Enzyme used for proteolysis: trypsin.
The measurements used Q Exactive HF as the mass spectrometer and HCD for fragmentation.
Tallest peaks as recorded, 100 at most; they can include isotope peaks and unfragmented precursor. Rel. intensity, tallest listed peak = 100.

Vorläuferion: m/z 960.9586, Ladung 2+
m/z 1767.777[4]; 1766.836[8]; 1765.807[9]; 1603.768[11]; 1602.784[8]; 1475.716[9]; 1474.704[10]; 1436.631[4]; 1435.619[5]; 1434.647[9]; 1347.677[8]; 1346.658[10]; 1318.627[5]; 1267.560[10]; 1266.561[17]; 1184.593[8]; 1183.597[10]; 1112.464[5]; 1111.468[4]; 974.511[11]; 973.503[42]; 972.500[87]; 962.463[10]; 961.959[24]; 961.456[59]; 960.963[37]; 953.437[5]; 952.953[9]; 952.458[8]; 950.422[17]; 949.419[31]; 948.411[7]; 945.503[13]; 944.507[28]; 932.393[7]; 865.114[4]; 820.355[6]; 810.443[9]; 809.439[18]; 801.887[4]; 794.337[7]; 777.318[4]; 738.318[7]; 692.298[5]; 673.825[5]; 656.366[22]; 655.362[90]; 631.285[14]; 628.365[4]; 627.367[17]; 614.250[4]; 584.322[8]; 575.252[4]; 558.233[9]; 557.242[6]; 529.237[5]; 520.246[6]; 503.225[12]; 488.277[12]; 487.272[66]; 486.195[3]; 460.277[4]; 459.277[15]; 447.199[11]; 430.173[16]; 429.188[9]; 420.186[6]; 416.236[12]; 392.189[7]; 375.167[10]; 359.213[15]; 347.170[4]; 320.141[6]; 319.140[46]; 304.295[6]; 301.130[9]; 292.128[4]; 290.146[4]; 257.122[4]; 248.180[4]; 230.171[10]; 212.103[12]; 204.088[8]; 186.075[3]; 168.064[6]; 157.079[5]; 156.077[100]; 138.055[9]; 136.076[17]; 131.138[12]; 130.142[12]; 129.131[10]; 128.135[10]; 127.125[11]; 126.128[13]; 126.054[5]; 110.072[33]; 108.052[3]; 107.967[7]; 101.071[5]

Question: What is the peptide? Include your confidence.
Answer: (+229.16)-EGAPAPGYPNYQQYH (very high)

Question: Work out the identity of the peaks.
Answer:
y1 +H 156.077
y2 +Y 319.140
y3 +Q 447.199
y4 +Q 575.252
y5 +Y 738.318
y7 +PN 949.419
y8 +Y 1112.464
y10 +PG 1266.561
y12 +PA 1434.647
b1 +(+229.16)-E 359.213
b2 +G 416.236
b3 +A 487.272
b4 +P 584.322
b5 +A 655.362
b7 +PG 809.439
b8 +Y 972.500
b10 +PN 1183.597
b11 +Y 1346.658
b12 +Q 1474.704
b13 +Q 1602.784
y2-H2O 301.130
y3-H2O 429.188
y3-NH3 430.173
y4-NH3 558.233
y7-NH3 932.393
a3 459.277
a5 627.367
a8 944.507
precursor-NH3^2+ 952.458
precursor^2+ 960.963
int(PN) 212.103
int(YQ) 292.128
int(YPN) 375.167
int(YQQ) 420.186
int(PNYQ) 503.225
int(PNYQQ) 631.285
imm Q 101.071
imm H 110.072
imm Y 136.076
cleaved tag 230.171
reporter ion 126.128
reporter ion 127.125
reporter ion 128.135
reporter ion 129.131
reporter ion 130.142
reporter ion 131.138
y1 isotope 157.079
y2 isotope 320.141
a3 isotope 460.277
b3 isotope 488.277
a5 isotope 628.365
b5 isotope 656.366
b7 isotope 810.443
a8 isotope 945.503
y7 isotope 950.422
precursor-NH3^2+ isotope 952.953
precursor^2+ isotope 961.456
precursor^2+ 2nd isotope 961.959
precursor^2+ 3rd isotope 962.463
b8 isotope 973.503
b8 2nd isotope 974.511
b10 isotope 1184.593
y10 isotope 1267.560
b12 isotope 1475.716